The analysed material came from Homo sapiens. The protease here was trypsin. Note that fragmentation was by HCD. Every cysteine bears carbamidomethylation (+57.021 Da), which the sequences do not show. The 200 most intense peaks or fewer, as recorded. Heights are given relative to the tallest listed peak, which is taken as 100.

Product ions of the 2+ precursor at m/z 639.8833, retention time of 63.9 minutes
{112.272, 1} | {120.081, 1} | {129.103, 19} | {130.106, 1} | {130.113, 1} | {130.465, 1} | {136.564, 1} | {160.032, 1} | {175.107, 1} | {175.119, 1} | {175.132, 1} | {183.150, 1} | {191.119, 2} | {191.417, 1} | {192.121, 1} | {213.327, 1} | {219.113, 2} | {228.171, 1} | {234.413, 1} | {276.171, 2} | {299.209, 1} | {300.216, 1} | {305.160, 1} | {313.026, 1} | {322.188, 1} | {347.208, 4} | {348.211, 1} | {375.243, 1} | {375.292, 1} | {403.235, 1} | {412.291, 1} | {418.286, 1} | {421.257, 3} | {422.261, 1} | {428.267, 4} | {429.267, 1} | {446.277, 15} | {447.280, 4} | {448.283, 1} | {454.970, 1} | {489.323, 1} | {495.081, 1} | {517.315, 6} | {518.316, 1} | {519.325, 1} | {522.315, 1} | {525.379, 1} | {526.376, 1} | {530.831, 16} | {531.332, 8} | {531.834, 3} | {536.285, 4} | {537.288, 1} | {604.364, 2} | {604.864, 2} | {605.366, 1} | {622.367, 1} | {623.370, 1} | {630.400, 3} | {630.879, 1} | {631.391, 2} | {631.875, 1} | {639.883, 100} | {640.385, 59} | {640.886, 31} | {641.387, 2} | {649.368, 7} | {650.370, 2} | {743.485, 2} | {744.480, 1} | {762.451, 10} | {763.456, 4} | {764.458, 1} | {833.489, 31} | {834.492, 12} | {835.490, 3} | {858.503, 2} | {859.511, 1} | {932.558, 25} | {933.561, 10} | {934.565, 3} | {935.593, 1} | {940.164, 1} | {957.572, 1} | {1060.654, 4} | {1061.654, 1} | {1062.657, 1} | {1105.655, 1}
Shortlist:
1. AFKVALLDVFR (99%)
Modified residues: none
Molecular formula: C62H99N15O14
Calculated monoisotopic mass: 1277.7496 Da
Share of listed intensity explained: 93%
Backbone bonds with an ion: 10 of 10
Protein match: DNA replication licensing factor MCM3 (MCM3, P25205)
Position in protein: 746-756
Observed mass: 1277.752 Da
Order not shown by the fragments: none
Marked peaks: 175.119: y1 | 322.188: y2 | 421.257: y3 | 536.285: y4 | 649.368: y5 | 762.451: y6 | 833.489: y7 | 932.558: y8 | 1060.654: y9 | 530.831: y9(2+) | 604.364: y10(2+) | 219.113: b2 | 347.208: b3 | 446.277: b4 | 517.315: b5 | 630.400: b6 | 743.485: b7 | 858.503: b8 | 957.572: b9 | 305.160: y2-NH3 | 522.315: y9-NH3(2+) | 428.267: b4-H2O | 191.119: a2 | 489.323: a5 | 630.879: precursor-H2O(2+) | 639.883: precursor(2+) | 228.171: int(KV) | 276.171: int(FK) | 299.209: int(KVA) | 375.243: int(FKV) | 412.291: int(KVAL) | 120.081: imm. F | 192.121: a2 M+1 | 348.211: b3 M+1 | 422.261: y3 M+1 | 429.267: b4-H2O M+1 | 447.280: b4 M+1 | 448.283: b4 M+2 | 518.316: b5 M+1 | 531.332: y9(2+) M+1 | 531.834: y9(2+) M+2 | 537.288: y4 M+1 | 604.864: y10(2+) M+1 | 605.366: y10(2+) M+2 | 640.385: precursor(2+) M+1 | 640.886: precursor(2+) M+2 | 641.387: precursor(2+) M+3 | 650.370: y5 M+1 | 763.456: y6 M+1 | 764.458: y6 M+2 | 834.492: y7 M+1 | 835.490: y7 M+2 | 859.511: b8 M+1 | 933.561: y8 M+1 | 934.565: y8 M+2 | 1061.654: y9 M+1 | 1062.657: y9 M+2